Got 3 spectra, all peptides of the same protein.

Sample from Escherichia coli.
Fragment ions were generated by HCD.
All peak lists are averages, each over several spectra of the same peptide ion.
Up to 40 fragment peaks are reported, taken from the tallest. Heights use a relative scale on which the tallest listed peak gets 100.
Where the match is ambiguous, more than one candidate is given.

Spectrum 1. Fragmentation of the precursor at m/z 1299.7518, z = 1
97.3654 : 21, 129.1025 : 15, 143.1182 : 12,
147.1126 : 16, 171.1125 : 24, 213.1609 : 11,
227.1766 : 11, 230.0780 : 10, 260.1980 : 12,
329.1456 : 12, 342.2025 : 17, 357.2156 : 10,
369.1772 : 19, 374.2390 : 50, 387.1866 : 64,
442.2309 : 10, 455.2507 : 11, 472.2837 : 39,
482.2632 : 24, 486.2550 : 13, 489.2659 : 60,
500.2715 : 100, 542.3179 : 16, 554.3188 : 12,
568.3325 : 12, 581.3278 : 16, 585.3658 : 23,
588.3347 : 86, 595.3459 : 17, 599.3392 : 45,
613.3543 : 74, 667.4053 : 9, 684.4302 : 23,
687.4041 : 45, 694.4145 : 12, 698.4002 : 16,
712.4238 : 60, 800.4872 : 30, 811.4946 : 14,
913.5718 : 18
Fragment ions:
mz,ion
129.1025,y1-H2O
143.1182,a2
147.1126,y1
171.1125,b2
213.1609,internal-LV
227.1766,internal-IL
230.0780,internal-DN
260.1980,y2
329.1456,internal-VDN
342.2025,internal-DIL
374.2390,y3
387.1866,b4
442.2309,internal-VDNL
472.2837,a5
489.2659,y4
500.2715,b5
585.3658,a6
588.3347,y5
595.3459,b6-H2O
613.3543,b6
684.4302,a7
687.4041,y6
694.4145,b7-H2O
712.4238,b7
800.4872,y7
811.4946,b8
913.5718,y8
First choice: GITDILVVDNLK
Probability: 0.99

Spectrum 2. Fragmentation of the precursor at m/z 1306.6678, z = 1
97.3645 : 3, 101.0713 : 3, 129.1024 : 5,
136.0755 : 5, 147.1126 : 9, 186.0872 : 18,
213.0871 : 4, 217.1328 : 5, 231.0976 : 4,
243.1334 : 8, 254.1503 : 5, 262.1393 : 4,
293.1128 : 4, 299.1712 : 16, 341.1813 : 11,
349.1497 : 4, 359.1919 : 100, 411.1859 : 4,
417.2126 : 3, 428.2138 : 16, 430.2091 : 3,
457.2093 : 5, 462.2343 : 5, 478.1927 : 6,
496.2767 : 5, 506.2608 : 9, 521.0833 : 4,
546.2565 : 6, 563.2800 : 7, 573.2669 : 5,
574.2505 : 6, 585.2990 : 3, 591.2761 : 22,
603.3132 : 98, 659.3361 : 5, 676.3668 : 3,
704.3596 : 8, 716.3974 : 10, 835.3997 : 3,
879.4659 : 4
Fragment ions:
mz,ion
101.0713,imm(Q)
129.1024,y1-H2O
136.0755,imm(Y)
147.1126,y1
186.0872,b2
213.0871,internal-PD
243.1334,internal-IE
262.1393,y2
293.1128,internal-EY
299.1712,b3
341.1813,y3-H2O
359.1919,y3
428.2138,b4
457.2093,internal-PFPD
506.2608,y4
563.2800,a5
573.2669,b5-H2O
574.2505,b5-NH3
585.2990,y5-H2O
591.2761,b5
603.3132,y5
676.3668,a6
704.3596,b6
716.3974,y6
879.4659,y7
First choice: GQIEYIPFPDK
Probability: 0.99

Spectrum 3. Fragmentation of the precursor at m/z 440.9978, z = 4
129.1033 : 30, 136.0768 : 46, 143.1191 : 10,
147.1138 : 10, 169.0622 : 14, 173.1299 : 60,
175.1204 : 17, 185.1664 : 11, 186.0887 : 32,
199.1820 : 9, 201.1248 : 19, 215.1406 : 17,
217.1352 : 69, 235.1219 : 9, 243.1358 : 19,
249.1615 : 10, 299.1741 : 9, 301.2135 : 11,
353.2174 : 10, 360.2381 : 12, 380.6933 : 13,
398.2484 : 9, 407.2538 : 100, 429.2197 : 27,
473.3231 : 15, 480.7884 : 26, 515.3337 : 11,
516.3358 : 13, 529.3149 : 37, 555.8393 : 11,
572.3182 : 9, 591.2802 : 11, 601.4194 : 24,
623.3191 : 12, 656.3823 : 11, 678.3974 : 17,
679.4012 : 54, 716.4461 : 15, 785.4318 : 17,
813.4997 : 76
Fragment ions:
mz,ion
136.0768,imm(Y)
169.0622,b2-NH3
175.1204,y1
186.0887,b2
215.1406,internal-IE-CO
243.1358,internal-IE
299.1741,b3
301.2135,y5++
360.2381,y3
398.2484,y7-H2O++
407.2538,y7++
473.3231,y4
480.7884,y8++
529.3149,y9++
591.2802,b5
601.4194,y5
716.4461,y6
785.4318,b14-NH3++
813.4997,y7
First choice: GQIEYIPFPDKLKGR
Probability: 0.99

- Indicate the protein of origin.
  ADP-L-glycero-D-manno-heptose-6-epimerase (hldD, P67910).

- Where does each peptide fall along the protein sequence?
  GITDILVVDNLK (23-34), GQIEYIPFPDK (257-267), GQIEYIPFPDKLKGR (257-271).

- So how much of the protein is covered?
  In residues: 27 of 310, or 9%.